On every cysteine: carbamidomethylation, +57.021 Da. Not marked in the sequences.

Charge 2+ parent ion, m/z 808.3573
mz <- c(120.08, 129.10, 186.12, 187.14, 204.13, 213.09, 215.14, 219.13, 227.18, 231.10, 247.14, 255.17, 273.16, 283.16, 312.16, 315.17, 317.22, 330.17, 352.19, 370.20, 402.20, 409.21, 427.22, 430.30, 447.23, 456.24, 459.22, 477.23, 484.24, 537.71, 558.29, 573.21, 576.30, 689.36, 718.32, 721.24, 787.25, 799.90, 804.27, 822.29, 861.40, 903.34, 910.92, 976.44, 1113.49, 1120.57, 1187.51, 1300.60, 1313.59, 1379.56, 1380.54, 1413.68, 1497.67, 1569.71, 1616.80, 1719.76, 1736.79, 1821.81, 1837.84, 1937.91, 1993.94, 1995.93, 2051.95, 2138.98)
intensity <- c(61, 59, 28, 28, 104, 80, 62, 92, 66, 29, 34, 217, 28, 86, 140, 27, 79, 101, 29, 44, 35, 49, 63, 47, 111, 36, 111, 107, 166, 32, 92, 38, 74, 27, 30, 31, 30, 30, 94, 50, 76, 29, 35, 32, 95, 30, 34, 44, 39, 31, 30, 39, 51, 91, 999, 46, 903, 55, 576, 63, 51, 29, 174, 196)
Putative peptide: ETVFVCASCNQTLS (strong, 90%)
Modified residues: only the fixed ones
Molecular formula: C66H106N18O25S2
Precursor mass error: -1.1 ppm
Explained intensity: 15%
Bond coverage: 5 of 13
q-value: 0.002
From protein: Protrudin (ZFYVE27, Q5T4F4)
Residues: 397-410
Peptide ends: one end was not made by the enzyme
Order not fixed by the main ion series: E1-T2, C6-T12, L13-S14
Identified fragments: imm F at 120.08, b2-H2O at 213.09, y2 at 219.13, b2 at 231.10, b3-H2O at 312.16, b3 at 330.17, b4-H2O at 459.22, b4 at 477.23, b5-H2O at 558.29, b5 at 576.30, b6-H2O at 718.32, b12-H2O at 1379.56, b12-NH3 at 1380.54

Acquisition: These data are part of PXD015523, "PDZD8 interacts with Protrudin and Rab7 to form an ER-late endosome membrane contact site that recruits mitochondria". Derived from Homo sapiens. Recorded for this sample: strain: HCT116; material: cells; treatment: DSP crosslinking; extract: immunoprecipitation, on-bead tryptic digest. Protease for the digest: trypsin. Spectra were acquired on Q Exactive Plus. Fragments with a clear isotope pattern were recalculated as singly charged ions.